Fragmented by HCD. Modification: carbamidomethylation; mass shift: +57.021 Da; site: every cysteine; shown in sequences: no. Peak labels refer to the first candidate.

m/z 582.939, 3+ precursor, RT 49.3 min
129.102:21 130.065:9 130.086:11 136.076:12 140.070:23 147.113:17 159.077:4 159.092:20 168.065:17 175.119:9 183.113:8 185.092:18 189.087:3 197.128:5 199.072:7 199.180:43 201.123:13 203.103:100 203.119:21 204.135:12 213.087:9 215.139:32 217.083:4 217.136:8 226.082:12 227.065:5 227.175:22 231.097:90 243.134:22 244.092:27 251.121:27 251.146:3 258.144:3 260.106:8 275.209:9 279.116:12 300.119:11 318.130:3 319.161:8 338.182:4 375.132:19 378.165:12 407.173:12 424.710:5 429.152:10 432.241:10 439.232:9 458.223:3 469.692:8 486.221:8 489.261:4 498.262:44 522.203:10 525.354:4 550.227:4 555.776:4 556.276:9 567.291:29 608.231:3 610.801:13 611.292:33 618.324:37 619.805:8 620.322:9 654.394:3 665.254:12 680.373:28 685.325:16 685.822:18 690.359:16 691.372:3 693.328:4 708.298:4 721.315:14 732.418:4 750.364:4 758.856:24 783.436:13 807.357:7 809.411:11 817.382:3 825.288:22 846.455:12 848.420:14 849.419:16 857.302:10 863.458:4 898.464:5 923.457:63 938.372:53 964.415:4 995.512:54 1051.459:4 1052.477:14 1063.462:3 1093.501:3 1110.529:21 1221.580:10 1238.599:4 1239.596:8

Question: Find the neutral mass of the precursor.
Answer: Applying (m/z − 1.00728) × 3 yields 1745.795 Da.

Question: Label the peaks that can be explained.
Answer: 147.11 (y1 +K); 275.21 (y2 +K); 525.35 (y4 +HL); 654.39 (y5 +E); 783.44 (y6 +E); 898.46 (y7 +D); 995.51 (y8 +P); 498.26 (y8^2); 555.78 (y9^2 +D); 1238.60 (y10 +Q); 619.81 (y10^2); 685.33 (y11^2 +M); 758.86 (y12^2 +F); 231.10 (b2 +TE); 378.17 (b3 +F); 129.10 (y1-18); 130.09 (y1-17); 489.26 (y8-18^2); 1221.58 (y10-17); 610.80 (y10-18^2); 611.29 (y10-17^2); 213.09 (b2-18); 203.10 (a2); 375.13 (internal MQD); 407.17 (internal FMQ); 522.20 (internal FMQD); 608.23 (internal PDEEH); 721.32 (internal PDEEHL); 685.82 (y11^2+i)

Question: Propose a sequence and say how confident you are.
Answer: TEFMQDPDEEHLKK
How sure: 0.99